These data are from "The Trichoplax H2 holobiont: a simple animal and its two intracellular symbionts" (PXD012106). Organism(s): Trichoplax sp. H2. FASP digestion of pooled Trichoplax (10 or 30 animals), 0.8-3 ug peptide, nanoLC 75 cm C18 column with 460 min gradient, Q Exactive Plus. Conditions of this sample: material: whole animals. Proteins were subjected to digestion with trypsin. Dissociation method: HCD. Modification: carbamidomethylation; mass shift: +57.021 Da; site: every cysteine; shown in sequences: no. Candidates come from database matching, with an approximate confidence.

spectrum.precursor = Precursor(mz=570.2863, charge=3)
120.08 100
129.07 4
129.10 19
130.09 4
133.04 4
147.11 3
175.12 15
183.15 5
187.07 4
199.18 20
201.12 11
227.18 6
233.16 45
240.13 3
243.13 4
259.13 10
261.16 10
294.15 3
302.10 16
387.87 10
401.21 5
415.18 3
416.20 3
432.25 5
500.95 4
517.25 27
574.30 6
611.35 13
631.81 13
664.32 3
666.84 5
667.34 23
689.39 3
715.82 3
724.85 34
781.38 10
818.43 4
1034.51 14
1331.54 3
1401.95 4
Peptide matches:
1) FLDADLSEEEKGISR | 99%
Modifications: none | Formula: C73H117N19O28 | Theoretical neutral mass: 1707.8315 Da | Precursor error: +3.2 ppm | Intensity explained: 67% | Cleavages seen: 10 of 14 | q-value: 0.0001 | Measured neutral mass: 1707.837 Da | Stretches of unproven order: S7-E8, E10-K11, G12-S14
Annotation: 120.08 imm. F; 233.16 a2; 724.85 y13++; 667.34 y12++; 302.10 internal DAD; 175.12 y1; 1034.51 y9; 631.81 y11++; 201.12 internal LS; 261.16 b2; 781.38 y14++; 574.30 y10++; 432.25 y4; 401.21 y7-NH3++; 818.43 y7; 187.07 internal DA; 415.18 internal LDAD; 689.39 y6